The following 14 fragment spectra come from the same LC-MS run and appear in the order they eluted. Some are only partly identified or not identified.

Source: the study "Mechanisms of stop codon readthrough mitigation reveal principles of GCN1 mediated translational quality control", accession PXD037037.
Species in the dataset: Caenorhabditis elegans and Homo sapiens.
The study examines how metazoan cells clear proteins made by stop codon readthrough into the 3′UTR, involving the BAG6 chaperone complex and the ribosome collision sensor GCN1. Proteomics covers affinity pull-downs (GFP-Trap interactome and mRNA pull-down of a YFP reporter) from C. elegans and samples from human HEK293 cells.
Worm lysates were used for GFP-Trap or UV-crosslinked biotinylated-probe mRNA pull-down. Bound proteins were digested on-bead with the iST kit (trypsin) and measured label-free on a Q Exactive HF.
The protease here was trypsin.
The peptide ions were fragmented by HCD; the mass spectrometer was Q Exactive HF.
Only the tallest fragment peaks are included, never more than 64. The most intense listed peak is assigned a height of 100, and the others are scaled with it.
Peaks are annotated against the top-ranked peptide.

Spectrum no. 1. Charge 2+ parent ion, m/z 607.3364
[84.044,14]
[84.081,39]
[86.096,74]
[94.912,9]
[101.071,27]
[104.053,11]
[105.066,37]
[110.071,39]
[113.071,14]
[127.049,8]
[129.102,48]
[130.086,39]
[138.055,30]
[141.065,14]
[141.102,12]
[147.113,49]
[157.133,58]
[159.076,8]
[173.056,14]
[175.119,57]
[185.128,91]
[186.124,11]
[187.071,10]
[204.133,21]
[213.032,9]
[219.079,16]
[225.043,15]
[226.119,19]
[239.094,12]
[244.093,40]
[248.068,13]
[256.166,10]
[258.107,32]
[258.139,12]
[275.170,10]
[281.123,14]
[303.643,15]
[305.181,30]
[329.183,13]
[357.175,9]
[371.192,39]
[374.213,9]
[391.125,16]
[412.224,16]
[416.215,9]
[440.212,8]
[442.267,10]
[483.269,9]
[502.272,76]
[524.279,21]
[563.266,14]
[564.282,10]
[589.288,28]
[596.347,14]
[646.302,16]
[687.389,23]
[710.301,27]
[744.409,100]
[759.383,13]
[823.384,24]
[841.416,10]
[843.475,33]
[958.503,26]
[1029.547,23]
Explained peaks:
  175.119 y1
  374.213 y3
  502.272 y5
  687.389 y6
  744.409 y7
  843.475 y8
  958.503 y9
  1029.547 y10
  185.128 b2
  256.166 b3
  371.192 b4
  412.224 b9-NH3(2+)
  157.133 a2
  159.076 internal AD-CO
  187.071 internal AD
  258.107 internal AAD
  357.175 internal AADV
  84.044 immonium Q-NH3
  86.096 immonium L/I
  101.071 immonium Q
Best match: LAADVGK(cam)GAAQR
Match confidence: moderate, 75%
Runners-up: none found

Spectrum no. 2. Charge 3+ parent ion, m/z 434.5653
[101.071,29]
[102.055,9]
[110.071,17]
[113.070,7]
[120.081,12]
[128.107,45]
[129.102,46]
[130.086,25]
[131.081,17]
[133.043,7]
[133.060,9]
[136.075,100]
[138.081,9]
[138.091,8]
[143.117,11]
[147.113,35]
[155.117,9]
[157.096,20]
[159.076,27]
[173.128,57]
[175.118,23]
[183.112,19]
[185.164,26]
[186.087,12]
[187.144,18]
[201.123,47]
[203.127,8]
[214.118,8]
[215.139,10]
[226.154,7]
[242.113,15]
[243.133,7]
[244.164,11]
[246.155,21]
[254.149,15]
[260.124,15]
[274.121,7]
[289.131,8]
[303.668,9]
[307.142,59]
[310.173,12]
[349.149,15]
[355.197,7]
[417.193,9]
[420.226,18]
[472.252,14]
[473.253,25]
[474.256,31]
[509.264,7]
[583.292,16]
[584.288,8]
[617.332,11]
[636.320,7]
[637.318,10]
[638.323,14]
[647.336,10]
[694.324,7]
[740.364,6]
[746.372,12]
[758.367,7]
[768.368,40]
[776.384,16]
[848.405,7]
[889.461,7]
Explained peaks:
  147.113 y1
  636.320 y5
  226.154 b2
  355.197 b3
  889.461 b8
  129.102 y1-H2O
  130.086 y1-NH3
  101.071 immonium Q
  102.055 immonium E
  110.071 immonium H
  637.318 y5+i
Best match: KPEGPRSHQHK via the M+1 peak
Match confidence: moderate, 75%
Runners-up: none found

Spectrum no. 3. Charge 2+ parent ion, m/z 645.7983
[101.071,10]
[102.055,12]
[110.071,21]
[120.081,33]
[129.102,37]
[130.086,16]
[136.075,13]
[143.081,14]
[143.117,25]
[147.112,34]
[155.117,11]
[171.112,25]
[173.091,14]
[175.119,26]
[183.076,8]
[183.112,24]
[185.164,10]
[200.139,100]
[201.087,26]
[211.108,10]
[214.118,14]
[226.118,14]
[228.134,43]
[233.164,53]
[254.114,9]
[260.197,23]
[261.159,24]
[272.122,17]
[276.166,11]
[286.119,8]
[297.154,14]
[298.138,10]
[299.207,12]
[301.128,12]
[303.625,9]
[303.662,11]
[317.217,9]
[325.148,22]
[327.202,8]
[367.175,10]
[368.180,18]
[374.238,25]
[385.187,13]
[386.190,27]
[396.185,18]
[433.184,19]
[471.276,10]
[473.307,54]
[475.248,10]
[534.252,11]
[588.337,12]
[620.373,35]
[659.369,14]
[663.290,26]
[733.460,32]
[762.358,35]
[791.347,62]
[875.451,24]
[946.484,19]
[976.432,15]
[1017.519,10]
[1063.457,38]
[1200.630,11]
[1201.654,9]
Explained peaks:
  175.119 y1
  791.347 y6
  396.185 y6(2+)
  976.432 y8
  1063.457 y9
  228.134 b2
  211.108 b2-NH3
  297.154 b3-H2O
  298.138 b3-NH3
  200.139 a2
  101.071 immonium Q
  120.081 immonium F
Best match: NLSGQPN(deam)FPC(cam)R
Match confidence: very low, 25%
Runners-up: none found

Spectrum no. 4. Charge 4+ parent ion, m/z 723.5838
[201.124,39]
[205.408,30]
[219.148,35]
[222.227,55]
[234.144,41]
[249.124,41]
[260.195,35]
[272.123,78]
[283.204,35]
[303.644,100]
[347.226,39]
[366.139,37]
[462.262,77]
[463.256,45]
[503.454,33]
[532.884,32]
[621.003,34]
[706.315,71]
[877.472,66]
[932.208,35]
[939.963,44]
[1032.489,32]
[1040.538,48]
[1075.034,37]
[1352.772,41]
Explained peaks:
  462.262 y4
  877.472 y7
  1040.538 y8
  939.963 y15(2+)
  272.123 b3
Best match: GDVFTC(cam)SVM(ox)HEALHNHYTQK(cm)SISR
Match confidence: low, 40%
Runners-up: none found

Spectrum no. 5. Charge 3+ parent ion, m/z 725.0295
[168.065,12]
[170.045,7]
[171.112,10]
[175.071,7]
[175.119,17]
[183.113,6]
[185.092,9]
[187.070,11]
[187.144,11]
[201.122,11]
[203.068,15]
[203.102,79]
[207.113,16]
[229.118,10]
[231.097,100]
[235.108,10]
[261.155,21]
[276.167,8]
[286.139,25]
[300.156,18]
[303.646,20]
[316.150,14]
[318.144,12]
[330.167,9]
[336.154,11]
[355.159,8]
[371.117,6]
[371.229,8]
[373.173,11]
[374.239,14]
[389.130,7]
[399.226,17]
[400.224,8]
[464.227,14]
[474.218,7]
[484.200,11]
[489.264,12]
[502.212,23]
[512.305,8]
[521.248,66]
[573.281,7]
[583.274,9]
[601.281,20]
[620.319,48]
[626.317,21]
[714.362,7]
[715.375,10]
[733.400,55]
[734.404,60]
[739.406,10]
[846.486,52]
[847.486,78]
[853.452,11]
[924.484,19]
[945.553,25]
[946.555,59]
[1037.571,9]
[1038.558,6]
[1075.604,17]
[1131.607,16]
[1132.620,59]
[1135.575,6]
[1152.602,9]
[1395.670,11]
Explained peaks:
  261.155 y3
  374.239 y4
  489.264 y5
  626.317 y6
  739.406 y7
  853.452 y8
  924.484 y9
  1037.571 y10
  1152.602 y11
  1395.670 y13
  231.097 b2
  330.167 b3
  1135.575 y11-NH3
  203.102 a2
  286.139 internal DIG
  300.156 internal DLA
  316.150 internal EVS
  318.144 internal SFT-H2O
  336.154 internal SFT
Best match: TEVSFTLNEDLANIHDIGGK
Match confidence: very high, 99%
Runners-up: none found
Modifications: none
Monoisotopic mass: 2172.0699 Da
Precursor error: -1.5 ppm
Matched intensity: 31%
Bond coverage: 12 of 19
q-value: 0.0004
Residues whose order the peaks leave open: T1-E2, S4-L7, N8-E9, G18-K20

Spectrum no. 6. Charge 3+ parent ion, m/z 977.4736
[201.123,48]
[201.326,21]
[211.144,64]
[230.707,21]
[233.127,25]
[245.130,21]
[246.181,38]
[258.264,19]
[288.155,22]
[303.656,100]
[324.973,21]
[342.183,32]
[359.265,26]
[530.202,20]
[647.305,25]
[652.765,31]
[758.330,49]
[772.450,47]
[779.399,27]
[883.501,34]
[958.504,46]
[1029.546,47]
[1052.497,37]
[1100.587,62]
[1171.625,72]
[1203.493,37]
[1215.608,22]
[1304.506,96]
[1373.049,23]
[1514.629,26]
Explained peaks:
  246.181 y2
  359.265 y3
  772.450 y7
  1029.546 y9
  1100.587 y10
  1171.625 y11
  1203.493 b10
  1304.506 b11
  652.765 b11(2+)
  1514.629 b13
  883.501 y8-NH3
  211.144 internal PL
  245.130 internal LM
  342.183 internal PLM
Best match: DVDERNEC(cam)GQTPLMIAAEQGNLEIVK via the M+1 peak
Match confidence: high, 90%
Runners-up: none found
Modifications: carbamidomethylation on C8
Monoisotopic mass: 2928.3957 Da
Matched intensity: 54%
Bond coverage: 9 of 25
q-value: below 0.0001
Residues whose order the peaks leave open: D1-Q10, P12-L13, M14-I15, E18-Q19, G20-E23, V25-K26

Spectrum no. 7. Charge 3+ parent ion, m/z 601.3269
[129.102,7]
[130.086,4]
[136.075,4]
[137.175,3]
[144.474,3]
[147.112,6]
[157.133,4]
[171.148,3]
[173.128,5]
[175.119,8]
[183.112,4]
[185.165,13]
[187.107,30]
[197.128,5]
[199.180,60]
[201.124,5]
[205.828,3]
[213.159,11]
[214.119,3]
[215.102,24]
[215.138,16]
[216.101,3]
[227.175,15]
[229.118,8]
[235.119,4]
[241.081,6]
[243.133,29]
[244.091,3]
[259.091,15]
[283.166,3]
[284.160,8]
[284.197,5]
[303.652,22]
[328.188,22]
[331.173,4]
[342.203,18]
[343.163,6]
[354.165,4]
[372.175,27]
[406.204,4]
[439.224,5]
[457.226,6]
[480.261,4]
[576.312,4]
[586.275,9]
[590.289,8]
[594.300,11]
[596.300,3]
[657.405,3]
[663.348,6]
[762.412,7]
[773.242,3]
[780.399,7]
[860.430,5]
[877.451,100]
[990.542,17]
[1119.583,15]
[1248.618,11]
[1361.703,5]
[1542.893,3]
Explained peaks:
  175.119 y1
  480.261 y4
  594.300 y5
  780.399 y6
  877.451 y7
  439.224 y7(2+)
  990.542 y8
  1119.583 y9
  1248.618 y10
  1361.703 y11
  227.175 b2
  342.203 b3
  860.430 y7-NH3
  199.180 a2
  185.165 internal VL-CO
  187.107 internal DV-CO
  201.124 internal LD-CO
  213.159 internal VL
  215.102 internal DV
  215.138 internal LE-CO
  229.118 internal LD
  241.081 internal EE-H2O
  243.133 internal LE
  259.091 internal EE
  284.160 internal PK(cm)
  328.188 internal LDV
  354.165 internal LEE-H2O
  372.175 internal LEE
  457.226 internal DVLE
  136.075 immonium Y
Best match: ILDVLEEIPK(cm)NAAYR
Match confidence: moderate, 75%
Runners-up: none found

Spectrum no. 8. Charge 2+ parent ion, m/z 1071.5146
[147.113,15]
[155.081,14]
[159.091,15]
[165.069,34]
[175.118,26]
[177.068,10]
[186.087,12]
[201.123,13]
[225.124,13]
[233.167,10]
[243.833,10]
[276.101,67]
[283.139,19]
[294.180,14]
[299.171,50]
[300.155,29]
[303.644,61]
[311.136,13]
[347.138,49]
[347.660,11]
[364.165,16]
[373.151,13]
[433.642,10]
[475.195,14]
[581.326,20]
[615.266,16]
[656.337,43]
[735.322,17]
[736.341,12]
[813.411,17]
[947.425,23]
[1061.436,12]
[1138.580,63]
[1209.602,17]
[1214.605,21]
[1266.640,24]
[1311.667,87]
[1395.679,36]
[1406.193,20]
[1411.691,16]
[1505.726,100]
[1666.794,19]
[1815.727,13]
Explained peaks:
  147.113 y1
  294.180 y2
  581.326 y5
  813.411 y7
  1138.580 y10
  1209.602 y11
  1266.640 y12
  1395.679 y13
  276.101 b2
  347.138 b3
  475.195 b4
  283.139 b3-CH4SO
  300.155 internal IEG
Best match: M(ox)QAQASIEGAPEVTMSSLFK via the M+1 peak
Match confidence: very high, 99%
Runners-up: none found
Modifications: oxidation on M1
Monoisotopic mass: 2140.0180 Da
Matched intensity: 35%
Bond coverage: 11 of 19
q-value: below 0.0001
Residues whose order the peaks leave open: M1-Q2, A5-I7, P11-V13, T14-M15, S16-L18

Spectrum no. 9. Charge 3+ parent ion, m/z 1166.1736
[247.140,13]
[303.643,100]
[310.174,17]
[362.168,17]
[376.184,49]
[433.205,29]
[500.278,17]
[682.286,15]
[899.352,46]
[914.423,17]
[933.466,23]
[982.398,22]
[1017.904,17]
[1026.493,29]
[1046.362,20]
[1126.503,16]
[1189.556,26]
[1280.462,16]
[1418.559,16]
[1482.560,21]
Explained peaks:
  310.174 y2
  899.352 y7
  1482.560 y12
  376.184 b3
  982.398 y8-CH4SO
  1418.559 y12-CH4SO
  362.168 internal DFV
  433.205 internal DFVA
Best match: LDFVAPATGAHNYTLYFMSDAYM(ox)GC(cam)DQEYK via the M+2 peak
Match confidence: low, 50%
Runners-up: LDFVAPATGAHNYTLYFM(ox)SDAYMGC(cam)DQEYK via the M+2 peak [very low, 10%]
The site of the modification is ambiguous.

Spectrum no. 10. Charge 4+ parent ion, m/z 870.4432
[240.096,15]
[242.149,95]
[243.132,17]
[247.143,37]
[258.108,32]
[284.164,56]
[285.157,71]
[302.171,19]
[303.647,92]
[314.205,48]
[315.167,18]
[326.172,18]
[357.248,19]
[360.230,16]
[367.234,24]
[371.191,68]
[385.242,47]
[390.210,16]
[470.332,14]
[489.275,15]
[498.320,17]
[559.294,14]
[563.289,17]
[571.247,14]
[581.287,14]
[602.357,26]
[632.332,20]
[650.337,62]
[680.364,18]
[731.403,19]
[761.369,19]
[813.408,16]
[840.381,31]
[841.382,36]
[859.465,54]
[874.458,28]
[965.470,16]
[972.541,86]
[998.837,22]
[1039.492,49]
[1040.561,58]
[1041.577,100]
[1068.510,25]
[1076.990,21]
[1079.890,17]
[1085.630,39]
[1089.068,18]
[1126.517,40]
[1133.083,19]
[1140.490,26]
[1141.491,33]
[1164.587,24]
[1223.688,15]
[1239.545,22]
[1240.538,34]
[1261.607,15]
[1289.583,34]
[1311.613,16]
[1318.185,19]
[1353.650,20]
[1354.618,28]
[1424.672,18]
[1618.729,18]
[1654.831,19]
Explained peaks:
  489.275 y4
  602.357 y5
  731.403 y6
  859.465 y7
  972.541 y8
  1085.630 y9
  1654.831 y14
  1133.083 y20(2+)
  1261.607 y22(2+)
  1318.185 y23(2+)
  965.470 y25(3+)
  1079.890 y28(3+)
  242.149 b2
  371.191 b3
  315.167 internal SQV
Best match: IQELTQMLQESHSSLVSTN(deam)EHLLQELSQVR
Match confidence: low, 55%
Runners-up: IQELTQMLQESHSSLVSTNEHLLQELSQVR via the M+1 peak [very low, 15%]; IQELTQMLQ(deam)ESHSSLVSTNEHLLQELSQVR [very low, 5%]

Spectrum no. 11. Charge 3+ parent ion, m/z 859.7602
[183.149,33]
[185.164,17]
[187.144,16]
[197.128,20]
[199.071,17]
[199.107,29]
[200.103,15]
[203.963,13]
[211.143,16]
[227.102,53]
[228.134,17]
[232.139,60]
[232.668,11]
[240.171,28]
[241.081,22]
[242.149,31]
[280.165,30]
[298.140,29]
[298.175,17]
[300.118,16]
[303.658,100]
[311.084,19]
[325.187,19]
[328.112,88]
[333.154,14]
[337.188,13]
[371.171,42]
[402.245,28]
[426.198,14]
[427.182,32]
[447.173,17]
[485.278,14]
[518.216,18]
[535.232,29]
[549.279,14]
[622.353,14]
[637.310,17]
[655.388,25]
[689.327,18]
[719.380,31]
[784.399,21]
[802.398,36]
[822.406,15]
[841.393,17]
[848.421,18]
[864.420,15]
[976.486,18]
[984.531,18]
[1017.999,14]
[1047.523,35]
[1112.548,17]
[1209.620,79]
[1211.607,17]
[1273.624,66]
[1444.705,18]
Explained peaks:
  232.139 y2
  402.245 y4
  549.279 y5
  719.380 y7
  848.421 y8
  976.486 y9
  1047.523 y10
  1273.624 y12
  637.310 y12(2+)
  333.154 b3
  535.232 b5
  802.398 b8
  485.278 y5-CH4SO
  655.388 y7-CH4SO
  1209.620 y12-CH4SO
  447.173 b4-NH3
  841.393 b9-H2O
  228.134 internal GIG
  280.165 internal PIS-H2O
  298.140 internal PEA
  298.175 internal PIS
  325.187 internal PGIG
  426.198 internal PEAQ
Best match: QFGMAPGIGPISFPEAQEGLM(ox)GIGR via the M+1 peak
Match confidence: high, 90%
Runners-up: none found
Modifications: oxidation on M21
Monoisotopic mass: 2575.2563 Da
Matched intensity: 44%
Bond coverage: 11 of 24
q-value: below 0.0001
Residues whose order the peaks leave open: Q1-G3, M4-A5, P6-I8, G9-F13, P14-E15, G19-L20, G22-I23, G24-R25

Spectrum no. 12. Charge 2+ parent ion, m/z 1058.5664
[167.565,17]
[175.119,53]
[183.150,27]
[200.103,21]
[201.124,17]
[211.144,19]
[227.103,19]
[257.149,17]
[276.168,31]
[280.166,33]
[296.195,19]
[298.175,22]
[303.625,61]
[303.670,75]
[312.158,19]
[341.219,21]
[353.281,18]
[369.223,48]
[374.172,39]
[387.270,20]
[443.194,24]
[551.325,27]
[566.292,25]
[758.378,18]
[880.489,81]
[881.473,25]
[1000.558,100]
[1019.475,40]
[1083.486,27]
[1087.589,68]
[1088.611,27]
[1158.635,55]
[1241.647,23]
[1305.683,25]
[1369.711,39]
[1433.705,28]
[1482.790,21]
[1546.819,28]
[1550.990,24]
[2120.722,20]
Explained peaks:
  175.119 y1
  387.270 y3
  1000.558 y9
  1087.589 y10
  1158.635 y11
  1305.683 y12
  1433.705 y13
  1546.819 y14
  551.325 b6-H2O
  280.166 internal SPL-H2O
  298.175 internal SPL
Best match: ASPLSLLQM(ox)ASPSGLC(cam)VLVR via the M+1 peak
Match confidence: high, 90%
Runners-up: none found
Modifications: oxidation on M9 and carbamidomethylation on C16
Monoisotopic mass: 2114.1228 Da
Matched intensity: 35%
Bond coverage: 8 of 19
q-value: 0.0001
Residues whose order the peaks leave open: A1-L6, P12-V17, L18-V19

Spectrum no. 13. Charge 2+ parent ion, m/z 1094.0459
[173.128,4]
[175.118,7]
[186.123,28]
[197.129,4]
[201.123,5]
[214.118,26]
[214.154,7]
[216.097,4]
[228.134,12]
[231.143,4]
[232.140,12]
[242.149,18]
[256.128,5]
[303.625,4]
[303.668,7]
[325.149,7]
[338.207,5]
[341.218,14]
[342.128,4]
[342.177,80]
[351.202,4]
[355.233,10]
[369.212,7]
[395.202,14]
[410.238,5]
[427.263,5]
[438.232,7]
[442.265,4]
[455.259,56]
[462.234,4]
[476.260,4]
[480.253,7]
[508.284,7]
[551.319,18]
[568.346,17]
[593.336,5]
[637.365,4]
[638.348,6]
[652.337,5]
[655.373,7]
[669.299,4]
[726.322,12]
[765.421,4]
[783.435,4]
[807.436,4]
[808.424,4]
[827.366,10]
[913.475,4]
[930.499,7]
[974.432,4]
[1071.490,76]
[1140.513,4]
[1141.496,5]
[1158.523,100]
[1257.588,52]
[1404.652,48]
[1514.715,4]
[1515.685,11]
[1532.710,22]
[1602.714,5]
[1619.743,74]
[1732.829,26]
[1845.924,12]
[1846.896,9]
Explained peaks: nothing assigned
Best match: unassigned

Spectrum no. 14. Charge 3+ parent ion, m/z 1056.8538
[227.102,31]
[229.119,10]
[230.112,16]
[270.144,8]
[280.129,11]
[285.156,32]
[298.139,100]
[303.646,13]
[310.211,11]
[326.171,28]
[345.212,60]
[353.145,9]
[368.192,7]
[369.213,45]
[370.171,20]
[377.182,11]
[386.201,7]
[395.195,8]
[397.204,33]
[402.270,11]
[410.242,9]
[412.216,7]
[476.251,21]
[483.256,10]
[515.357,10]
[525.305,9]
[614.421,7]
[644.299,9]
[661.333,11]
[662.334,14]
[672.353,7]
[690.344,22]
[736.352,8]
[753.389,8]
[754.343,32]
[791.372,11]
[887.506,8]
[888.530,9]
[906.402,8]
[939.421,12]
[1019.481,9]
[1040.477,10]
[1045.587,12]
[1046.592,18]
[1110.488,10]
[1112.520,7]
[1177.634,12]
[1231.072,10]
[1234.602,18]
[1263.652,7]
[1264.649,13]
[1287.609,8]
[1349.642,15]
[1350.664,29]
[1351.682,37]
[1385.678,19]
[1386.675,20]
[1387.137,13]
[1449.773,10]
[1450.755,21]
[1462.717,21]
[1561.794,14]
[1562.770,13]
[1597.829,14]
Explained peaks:
  345.212 y3
  476.251 y4
  662.334 y5
  791.372 y6
  906.402 y7
  1019.481 y8
  1234.602 y10
  1349.642 y11
  1462.717 y12
  1561.794 y13
  1231.072 y21(2+)
  1287.609 y22(2+)
  1385.678 y24(2+)
  298.139 b3
  397.204 b4
  280.129 b3-H2O
  270.144 a3
  369.213 a4
  310.211 internal PVI
  326.171 internal PEV
  525.305 internal PVISGA
Best match: APEVPVISGAFC(cam)YDVVLDSKLDEWMPTK via the M+2 peak
Match confidence: very high, 99%
Runners-up: none found
Modifications: carbamidomethylation on C12
Monoisotopic mass: 3165.5403 Da
Matched intensity: 44%
Bond coverage: 14 of 27
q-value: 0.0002
Residues whose order the peaks leave open: A1-E3, P5-V6, S8-V15, S19-K20, P26-K28